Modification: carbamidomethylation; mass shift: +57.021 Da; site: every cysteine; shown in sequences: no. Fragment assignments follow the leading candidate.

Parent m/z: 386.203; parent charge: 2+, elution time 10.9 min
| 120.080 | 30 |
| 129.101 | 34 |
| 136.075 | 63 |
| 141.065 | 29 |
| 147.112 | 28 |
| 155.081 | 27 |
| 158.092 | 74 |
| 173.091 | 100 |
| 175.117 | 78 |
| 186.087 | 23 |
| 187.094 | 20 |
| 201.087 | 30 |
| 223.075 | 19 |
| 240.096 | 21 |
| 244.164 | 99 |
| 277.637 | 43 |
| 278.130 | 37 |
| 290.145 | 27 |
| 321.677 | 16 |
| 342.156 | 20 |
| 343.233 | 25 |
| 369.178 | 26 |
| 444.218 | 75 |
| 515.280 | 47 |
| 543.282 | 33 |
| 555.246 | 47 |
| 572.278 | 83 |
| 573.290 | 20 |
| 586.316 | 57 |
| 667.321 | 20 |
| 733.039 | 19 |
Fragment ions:
y1: 147.11
y2: 244.16
y3: 343.23
y5: 515.28
y6: 586.32
b2: 186.09
y1-H2O: 129.10
b3-NH3: 240.10
a2: 158.09
int GDVP: 369.18
Call: NAAGDVPK
How sure: 0.98
Modified residues: none | Chemical formula: C32H54N10O12 | Theoretical neutral mass: 770.3923 Da | Matched intensity: 34% | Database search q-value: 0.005 | Taxon: Caenorhabditis elegans | Observed mass: 770.391 Da

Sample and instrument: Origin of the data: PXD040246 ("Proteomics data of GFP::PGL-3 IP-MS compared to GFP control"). The sample under study is from Caenorhabditis elegans. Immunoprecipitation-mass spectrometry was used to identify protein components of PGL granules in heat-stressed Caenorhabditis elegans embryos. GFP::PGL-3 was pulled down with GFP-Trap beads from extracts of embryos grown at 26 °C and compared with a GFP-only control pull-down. Recorded for this sample: material: embryos; treatment: heat stress (26 °C); extract: GFP-Trap immunoprecipitation. The sample was digested using trypsin. Spectra from Orbitrap Exploris 480, fragmentation method HCD.